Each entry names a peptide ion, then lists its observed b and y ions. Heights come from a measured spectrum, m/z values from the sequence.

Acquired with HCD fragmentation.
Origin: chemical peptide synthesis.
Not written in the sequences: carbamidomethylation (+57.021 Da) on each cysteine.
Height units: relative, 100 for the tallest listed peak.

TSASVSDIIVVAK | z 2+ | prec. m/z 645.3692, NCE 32
[147.113, 10.5][y1+] [189.087, 41.9][b2+] [218.150, 26.2][y2+]
[260.124, 11.7][b3+] [317.218, 32.6][y3+] [347.156, 16.9][b4+]
[416.287, 27.8][y4+] [446.225, 2.9][b5+] [472.295, 2.0][y9++]
[515.811, 0.5][y10++] [529.371, 15.4][y5+] [533.257, 1.6][b6+]
[551.329, 0.7][y11++] [642.455, 16.0][y6+] [648.284, 1.1][b7+]
[757.482, 38.8][y7+] [761.368, 1.3][b8+] [844.514, 100.0][y8+]
[874.452, 1.2][b9+] [943.582, 28.4][y9+] [973.520, 0.7][b10+]
[1030.614, 39.0][y10+] [1101.651, 29.3][y11+] [1188.683, 3.7][y12+]

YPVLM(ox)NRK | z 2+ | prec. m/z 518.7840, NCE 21
[147.113, 9.7][y1+] [261.123, 13.1][b2+] [360.192, 13.0][b3+]
[388.726, 16.5][y6++] [437.252, 100.0][y7++] [445.731, 6.0][b7++]
[473.276, 4.8][b4+] [564.292, 10.3][y4+] [677.376, 25.8][y5+]
[776.445, 28.3][y6+] [873.497, 4.7][y7+]

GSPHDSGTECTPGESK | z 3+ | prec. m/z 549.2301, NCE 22
[145.061, 3.4][b2+] [147.113, 1.2][y1+] [234.145, 10.1][y2+]
[259.134, 20.4][y5++] [309.658, 7.9][y6++] [363.187, 0.9][y3+]
[370.154, 4.7][b8++] [379.172, 1.1][b4+] [389.674, 22.5][y7++]
[420.209, 4.0][y4+] [434.675, 28.6][b9++] [454.195, 10.4][y8++]
[494.199, 2.0][b5+] [504.719, 2.5][y9++] [514.691, 23.1][b10++]
[517.262, 100.0][y5+] [533.229, 1.2][y10++] [565.214, 27.4][b11++]
[576.745, 0.9][y11++] [618.309, 35.2][y6+] [638.253, 4.0][b7+]
[706.773, 5.9][b14++] [739.301, 11.0][b8+] [751.315, 9.2][y14++]
[778.340, 39.9][y7+] [868.343, 14.1][b9+] [907.383, 6.4][y8+]
[1028.374, 4.2][b10+] [1129.422, 4.9][b11+]

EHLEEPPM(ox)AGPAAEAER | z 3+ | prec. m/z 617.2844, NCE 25
[175.119, 2.7][y1+] [267.109, 6.6][b2+] [304.162, 1.2][y2+]
[319.643, 0.4][b5++] [368.169, 12.1][b6++] [372.188, 61.1][y7++]
[375.199, 5.7][y3+] [380.193, 5.0][b3+] [400.698, 19.3][y8++]
[416.695, 32.5][b7++] [436.217, 5.2][y9++] [490.213, 72.8][b8++]
[504.241, 11.1][y4+] [509.235, 6.2][b4+] [509.735, 0.5][y10++]
[525.732, 24.4][b9++] [554.242, 30.2][b10++] [558.261, 10.5][y11++]
[575.278, 20.9][y5+] [602.769, 2.8][b11++] [606.788, 34.3][y12++]
[638.278, 35.5][b5+] [638.287, 35.5][b12++] [646.315, 11.9][y6+]
[671.309, 0.9][y13++] [673.806, 1.8][b13++] [735.331, 22.7][b6+]
[738.327, 0.6][b14++] [743.368, 100.0][y7+] [792.372, 1.6][y15++]
[800.390, 39.2][y8+] [832.384, 1.1][b7+] [838.367, 0.5][b16++]
[871.427, 38.5][y9+] [979.419, 8.6][b8+] [1018.462, 5.7][y10+]
[1050.456, 7.2][b9+] [1107.478, 14.5][b10+] [1115.515, 1.7][y11+]